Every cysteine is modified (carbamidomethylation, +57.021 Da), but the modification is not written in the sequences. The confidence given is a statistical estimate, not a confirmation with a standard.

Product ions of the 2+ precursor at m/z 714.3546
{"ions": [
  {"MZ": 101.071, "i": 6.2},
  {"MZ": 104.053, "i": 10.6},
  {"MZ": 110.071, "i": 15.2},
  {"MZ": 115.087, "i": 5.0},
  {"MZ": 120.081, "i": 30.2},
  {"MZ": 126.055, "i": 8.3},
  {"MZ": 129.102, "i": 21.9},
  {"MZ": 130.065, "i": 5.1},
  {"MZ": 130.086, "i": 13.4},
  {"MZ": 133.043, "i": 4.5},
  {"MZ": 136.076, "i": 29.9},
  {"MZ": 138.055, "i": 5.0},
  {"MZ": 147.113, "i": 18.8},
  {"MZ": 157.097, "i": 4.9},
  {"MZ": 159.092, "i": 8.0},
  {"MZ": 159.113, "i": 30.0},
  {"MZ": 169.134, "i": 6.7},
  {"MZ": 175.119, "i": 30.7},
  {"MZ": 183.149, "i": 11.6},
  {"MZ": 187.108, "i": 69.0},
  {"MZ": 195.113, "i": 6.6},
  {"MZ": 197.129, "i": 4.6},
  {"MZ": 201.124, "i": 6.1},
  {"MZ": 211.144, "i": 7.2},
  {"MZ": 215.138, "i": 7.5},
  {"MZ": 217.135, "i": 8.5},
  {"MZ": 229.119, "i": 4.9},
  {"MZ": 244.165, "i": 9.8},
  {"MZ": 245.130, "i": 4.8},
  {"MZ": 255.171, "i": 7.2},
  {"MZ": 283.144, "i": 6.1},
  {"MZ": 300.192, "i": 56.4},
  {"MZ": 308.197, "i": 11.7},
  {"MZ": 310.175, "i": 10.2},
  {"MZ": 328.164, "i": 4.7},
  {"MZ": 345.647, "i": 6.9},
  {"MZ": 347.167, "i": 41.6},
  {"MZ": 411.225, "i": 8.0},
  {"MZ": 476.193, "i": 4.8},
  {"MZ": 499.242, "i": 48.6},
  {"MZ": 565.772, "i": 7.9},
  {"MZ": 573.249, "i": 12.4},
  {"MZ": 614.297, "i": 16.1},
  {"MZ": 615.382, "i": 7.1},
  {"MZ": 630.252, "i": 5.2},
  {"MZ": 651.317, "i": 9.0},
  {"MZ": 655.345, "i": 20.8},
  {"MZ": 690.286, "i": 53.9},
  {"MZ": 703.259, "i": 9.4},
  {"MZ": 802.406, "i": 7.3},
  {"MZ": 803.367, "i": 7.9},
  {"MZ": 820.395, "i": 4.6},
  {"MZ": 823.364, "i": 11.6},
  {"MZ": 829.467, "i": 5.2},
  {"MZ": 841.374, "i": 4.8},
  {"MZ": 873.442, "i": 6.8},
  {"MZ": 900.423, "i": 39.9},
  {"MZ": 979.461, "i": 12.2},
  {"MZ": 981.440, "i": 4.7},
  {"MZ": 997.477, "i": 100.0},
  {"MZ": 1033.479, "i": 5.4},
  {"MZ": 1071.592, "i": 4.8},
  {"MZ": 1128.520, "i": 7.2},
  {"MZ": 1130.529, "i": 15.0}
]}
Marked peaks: M immonium (104.05); a2 (159.11); y1 (175.12); int. PI-CO (183.15); b2 (187.11); int. PP (195.11); int. PI (211.14); int. LM-CO (217.14); int. LM (245.13); b3 (300.19); int. PPI (308.20); y6^2 (345.65); y3 (347.17); y9^2 (499.24); int. PPIPMD (651.32); y6 (690.29); y7 (803.37); y8 (900.42); y9-H2O (979.46); y9 (997.48); y10 (1128.52)
Plausible peptides:
  SVLMPPIPMDGDR (confidence 0.99)
PTMs: none; Formula: C61H102N16O19S2; Precursor mass error: -0.1 ppm; Backbone bonds with an ion: 8 of 12; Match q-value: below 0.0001; Neutral mass: 1426.695 Da; Order taken from the database: S1-V2, P8-D10, G11-D12

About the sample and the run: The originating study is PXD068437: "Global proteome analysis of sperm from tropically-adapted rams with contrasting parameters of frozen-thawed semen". The sample derives from Ovis aries. The digestion used trypsin. Instrument used: Q Exactive Plus.